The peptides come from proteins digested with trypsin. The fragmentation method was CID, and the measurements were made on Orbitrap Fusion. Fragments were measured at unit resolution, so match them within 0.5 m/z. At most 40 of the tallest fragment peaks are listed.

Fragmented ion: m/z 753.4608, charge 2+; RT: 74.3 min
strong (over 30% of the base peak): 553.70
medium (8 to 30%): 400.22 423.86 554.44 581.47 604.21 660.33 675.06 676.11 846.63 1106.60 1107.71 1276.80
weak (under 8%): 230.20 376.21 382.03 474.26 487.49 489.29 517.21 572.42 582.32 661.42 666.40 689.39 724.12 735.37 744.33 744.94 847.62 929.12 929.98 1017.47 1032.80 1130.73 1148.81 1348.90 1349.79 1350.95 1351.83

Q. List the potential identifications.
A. (+229.16)-DEEGK(+229.16)LK(+229.16) (85%); or (+229.16)-DEEGK(+229.16)IK(+229.16) (5%)

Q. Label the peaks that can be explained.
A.
m/z 376.21: y1
m/z 474.26: b2
m/z 489.29: y2
m/z 572.42: y6-H2O 2+
m/z 581.47: y6 2+
m/z 660.33: b4
m/z 661.42: b4 isotope
m/z 846.63: y3
m/z 847.62: y3 isotope
m/z 1017.47: b5
m/z 1032.80: y5
m/z 1130.73: b6